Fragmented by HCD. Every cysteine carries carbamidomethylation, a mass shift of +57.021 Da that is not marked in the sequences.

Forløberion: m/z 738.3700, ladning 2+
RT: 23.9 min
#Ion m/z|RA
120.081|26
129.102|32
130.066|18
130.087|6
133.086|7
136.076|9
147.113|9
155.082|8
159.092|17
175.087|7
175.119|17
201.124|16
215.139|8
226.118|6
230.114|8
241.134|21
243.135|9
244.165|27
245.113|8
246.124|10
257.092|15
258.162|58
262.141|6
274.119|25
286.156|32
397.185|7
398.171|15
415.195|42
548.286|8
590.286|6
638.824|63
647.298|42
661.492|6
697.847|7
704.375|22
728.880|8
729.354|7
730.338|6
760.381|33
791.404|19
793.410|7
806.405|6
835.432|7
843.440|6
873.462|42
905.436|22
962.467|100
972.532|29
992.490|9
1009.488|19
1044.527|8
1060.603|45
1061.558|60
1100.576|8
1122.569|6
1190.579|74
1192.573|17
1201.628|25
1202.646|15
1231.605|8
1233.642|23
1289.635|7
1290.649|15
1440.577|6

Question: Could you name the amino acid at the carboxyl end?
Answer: Glutamate [E].

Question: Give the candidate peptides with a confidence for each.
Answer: WVEVGNSGVFRPE (99%)

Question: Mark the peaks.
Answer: y2 (245.113); y4 (548.286); y6 (704.375); y7 (791.404); y8 (905.436); y9 (962.467); y10 (1061.558); y11 (1190.579); y12 (1289.635); b2 (286.156); b3 (415.195); b11 (1231.605); y10-NH3 (1044.527); b3-H2O (397.185); a2 (258.162); prec-H2O++ (729.354); immonium F (120.081); immonium W (159.092)

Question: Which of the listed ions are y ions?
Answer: y2, y4, y6, y7, y8, y9, y10, y11 and y12.

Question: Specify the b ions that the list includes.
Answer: b2, b3 and b11.

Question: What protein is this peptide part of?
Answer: Phenylalanine--tRNA ligase alpha subunit (FARSA, Q9Y285), residues 429 to 441.

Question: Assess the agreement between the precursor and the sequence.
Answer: Calc. m/z 738.3675, error +3.4 ppm.